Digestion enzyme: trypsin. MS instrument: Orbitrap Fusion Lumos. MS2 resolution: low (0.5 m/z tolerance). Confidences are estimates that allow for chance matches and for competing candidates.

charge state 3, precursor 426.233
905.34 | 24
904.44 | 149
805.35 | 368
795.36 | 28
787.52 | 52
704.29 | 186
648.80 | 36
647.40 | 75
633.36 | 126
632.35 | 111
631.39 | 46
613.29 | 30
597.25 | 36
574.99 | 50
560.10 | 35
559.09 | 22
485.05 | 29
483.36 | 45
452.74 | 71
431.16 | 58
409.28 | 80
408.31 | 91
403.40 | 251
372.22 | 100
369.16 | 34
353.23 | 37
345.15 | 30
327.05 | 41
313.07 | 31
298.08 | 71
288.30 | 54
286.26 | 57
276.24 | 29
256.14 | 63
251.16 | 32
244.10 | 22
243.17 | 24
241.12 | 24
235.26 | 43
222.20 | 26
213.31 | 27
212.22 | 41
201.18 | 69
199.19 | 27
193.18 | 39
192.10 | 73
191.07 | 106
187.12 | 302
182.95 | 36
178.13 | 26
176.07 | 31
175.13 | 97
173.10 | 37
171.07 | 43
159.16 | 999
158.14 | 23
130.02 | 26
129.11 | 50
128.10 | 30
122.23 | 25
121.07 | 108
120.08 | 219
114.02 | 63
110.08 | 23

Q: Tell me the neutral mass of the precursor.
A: Mass (neutral) 1275.677 Da, computed as (m/z − 1.00728) × 3.

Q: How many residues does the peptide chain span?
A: Length: 12 residues.

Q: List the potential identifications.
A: SVSVVTGSEQKR
Chance of being right: 99%

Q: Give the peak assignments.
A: 175.13 y1 | 431.16 y3 | 647.40 y5 | 704.29 y6 | 805.35 y7 | 403.40 y7^2 | 904.44 y8 | 452.74 y8^2 | 187.12 b2 | 159.16 a2 | 905.34 y8 iso1

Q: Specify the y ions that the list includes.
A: y1, y3, y5, y6, y7 and y8.

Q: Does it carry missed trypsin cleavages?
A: The sequence shows 1: after K11.

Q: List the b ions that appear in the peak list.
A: b2.